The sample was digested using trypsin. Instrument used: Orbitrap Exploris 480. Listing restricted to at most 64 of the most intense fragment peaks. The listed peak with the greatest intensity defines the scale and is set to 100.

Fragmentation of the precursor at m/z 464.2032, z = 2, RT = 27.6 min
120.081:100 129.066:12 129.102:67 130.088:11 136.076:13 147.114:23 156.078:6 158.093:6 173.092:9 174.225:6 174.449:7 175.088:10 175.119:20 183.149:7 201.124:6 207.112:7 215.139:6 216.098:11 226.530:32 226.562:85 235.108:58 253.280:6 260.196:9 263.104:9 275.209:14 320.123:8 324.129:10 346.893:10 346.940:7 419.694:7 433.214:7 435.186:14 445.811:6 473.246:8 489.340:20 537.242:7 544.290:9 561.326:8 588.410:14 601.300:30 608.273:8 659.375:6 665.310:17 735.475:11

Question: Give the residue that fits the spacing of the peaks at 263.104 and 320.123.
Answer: A residue mass of 57.021, that of glycine (G), matches the observed gap of 57.019.

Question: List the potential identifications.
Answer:
1) DFGATNM[Oxidation]R 0.98

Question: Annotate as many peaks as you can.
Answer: imm(F) = 120.081, y1-NH3 = 158.093, y1 = 175.119, a2 = 235.108, b2 = 263.104, b3 = 320.123, y4-CH4SO = 473.246, y4 = 537.242, y5 = 608.273, y6 = 665.310